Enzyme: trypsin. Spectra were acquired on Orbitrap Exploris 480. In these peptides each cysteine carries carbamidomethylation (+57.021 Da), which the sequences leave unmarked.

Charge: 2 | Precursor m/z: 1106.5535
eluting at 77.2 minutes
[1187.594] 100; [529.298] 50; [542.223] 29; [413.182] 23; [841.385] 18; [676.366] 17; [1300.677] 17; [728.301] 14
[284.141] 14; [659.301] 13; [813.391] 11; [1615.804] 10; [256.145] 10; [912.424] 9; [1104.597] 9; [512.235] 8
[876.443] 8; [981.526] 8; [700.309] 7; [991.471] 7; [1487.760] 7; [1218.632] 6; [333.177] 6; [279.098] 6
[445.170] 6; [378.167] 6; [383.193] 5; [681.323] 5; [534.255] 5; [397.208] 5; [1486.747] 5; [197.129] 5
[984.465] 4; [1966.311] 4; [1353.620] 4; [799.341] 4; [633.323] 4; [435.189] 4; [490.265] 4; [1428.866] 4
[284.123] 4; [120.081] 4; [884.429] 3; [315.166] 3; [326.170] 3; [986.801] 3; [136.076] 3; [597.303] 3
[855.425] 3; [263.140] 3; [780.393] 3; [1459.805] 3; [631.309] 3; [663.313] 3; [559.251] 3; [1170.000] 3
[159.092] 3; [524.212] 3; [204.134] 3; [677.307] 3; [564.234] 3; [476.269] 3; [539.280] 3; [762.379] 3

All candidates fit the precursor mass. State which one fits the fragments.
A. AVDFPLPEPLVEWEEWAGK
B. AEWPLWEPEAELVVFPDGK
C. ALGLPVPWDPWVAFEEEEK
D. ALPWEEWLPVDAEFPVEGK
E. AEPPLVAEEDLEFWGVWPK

Choice D (ALPWEEWLPVDAEFPVEGK). A count of matched b and y ions gives 1 for A, 5 for B, 0 for C, 12 for D and 0 for E.

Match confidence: 0.99
Peaks accounted for:
  204.134 y2
  333.177 y3
  529.298 y5
  676.366 y6
  876.443 y8
  991.471 y9
  1187.594 y11
  1300.677 y12
  1486.747 y13
  1615.804 y14
  597.303 b5
  912.424 b7
  315.166 y3-H2O
  884.429 a7
  197.129 internal PV
  256.145 internal PW-CO
  284.141 internal PW
  326.170 internal PVE
  383.193 internal PVDA
  413.182 internal PWE
  445.170 internal WEE
  512.235 internal PVDAE
  542.223 internal PWEE
  659.301 internal PVDAEF
  728.301 internal PWEEW
  841.385 internal PWEEWL
  120.081 immonium F
  159.092 immonium W
  1487.760 y13 M+1